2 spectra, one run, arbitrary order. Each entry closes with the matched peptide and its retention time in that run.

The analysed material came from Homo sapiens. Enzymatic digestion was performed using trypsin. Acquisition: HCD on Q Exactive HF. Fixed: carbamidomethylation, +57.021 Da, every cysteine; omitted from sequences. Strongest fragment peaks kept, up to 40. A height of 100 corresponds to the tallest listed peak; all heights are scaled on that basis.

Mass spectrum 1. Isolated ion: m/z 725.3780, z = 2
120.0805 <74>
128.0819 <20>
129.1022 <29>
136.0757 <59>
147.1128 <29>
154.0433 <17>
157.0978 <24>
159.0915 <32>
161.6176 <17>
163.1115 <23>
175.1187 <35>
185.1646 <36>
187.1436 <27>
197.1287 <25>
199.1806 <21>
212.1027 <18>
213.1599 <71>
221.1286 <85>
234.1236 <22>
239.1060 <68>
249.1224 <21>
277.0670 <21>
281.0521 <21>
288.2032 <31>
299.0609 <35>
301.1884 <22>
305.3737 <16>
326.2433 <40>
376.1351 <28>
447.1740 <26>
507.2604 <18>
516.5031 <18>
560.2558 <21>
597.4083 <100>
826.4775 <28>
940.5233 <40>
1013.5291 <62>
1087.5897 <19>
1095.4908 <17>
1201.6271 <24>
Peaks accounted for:
175.1187 y1
288.2032 y2
597.4083 y5
826.4775 y7
940.5233 y8
1087.5897 y9
1201.6271 y10
249.1224 b2
221.1286 a2
326.2433 int. LVL
120.0805 Imm-F
Assignment: TFNFNNDPLVLR (secure)
Recorded at 84.0 min

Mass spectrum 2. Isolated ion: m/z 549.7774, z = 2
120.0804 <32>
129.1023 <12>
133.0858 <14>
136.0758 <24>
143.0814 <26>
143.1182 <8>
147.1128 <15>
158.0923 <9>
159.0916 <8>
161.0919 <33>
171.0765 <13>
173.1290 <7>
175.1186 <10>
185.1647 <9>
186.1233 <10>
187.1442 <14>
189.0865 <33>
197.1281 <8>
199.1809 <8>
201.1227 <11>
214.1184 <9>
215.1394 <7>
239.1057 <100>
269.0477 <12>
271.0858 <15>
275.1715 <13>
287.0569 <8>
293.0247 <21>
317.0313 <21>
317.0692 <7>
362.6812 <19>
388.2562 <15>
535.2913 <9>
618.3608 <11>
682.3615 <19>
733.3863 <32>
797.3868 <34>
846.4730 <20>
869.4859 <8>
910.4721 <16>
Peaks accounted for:
147.1128 y1
275.1715 y3
388.2562 y4
535.2913 y5
682.3615 y6
797.3868 y7
910.4721 y8
189.0865 b2
129.1023 y1-18
201.1227 y2-17
618.3608 y6-64
733.3863 y7-64
846.4730 y8-64
171.0765 b2-18
161.0919 a2
120.0804 Imm-F
Assignment: STLDFM(ox)LGAK (secure)
Recorded at 49.9 min